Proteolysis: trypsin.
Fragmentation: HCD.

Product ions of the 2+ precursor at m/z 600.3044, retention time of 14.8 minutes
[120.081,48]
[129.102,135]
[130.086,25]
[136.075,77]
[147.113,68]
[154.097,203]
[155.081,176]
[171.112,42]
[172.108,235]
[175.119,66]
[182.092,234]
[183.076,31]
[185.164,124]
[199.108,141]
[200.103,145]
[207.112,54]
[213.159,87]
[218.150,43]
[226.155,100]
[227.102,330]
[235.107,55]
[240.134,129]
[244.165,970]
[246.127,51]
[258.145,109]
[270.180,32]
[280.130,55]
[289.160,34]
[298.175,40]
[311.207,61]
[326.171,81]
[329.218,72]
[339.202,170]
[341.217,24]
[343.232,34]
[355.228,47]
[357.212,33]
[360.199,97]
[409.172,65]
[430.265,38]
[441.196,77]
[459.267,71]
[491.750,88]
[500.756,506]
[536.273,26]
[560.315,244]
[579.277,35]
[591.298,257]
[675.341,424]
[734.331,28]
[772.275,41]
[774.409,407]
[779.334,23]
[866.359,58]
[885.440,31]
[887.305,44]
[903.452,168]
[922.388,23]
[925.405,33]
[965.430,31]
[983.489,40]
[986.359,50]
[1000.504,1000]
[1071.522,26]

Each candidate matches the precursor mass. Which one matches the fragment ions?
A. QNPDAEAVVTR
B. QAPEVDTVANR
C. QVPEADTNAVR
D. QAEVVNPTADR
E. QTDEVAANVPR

Candidate B.

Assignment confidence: 99%
Matched peaks: internal VA = 171.112; a2 = 172.108; y1 = 175.119; b2-H2O = 182.092; b2-NH3 = 183.076; internal PE-CO = 199.108; b2 = 200.103; internal PE = 227.102; b3-NH3 = 280.130; y2 = 289.160; internal PEV = 326.171; y3 = 360.199; b4-NH3 = 409.172; internal PEVD = 441.196; y4 = 459.267; y9-H2O 2+ = 491.750; y9 2+ = 500.756; y10 2+ = 536.273; y5 = 560.315; precursor-H2O 2+ = 591.298; y6 = 675.341; y7 = 774.409; y8-H2O = 885.440; y8 = 903.452; y9 = 1000.504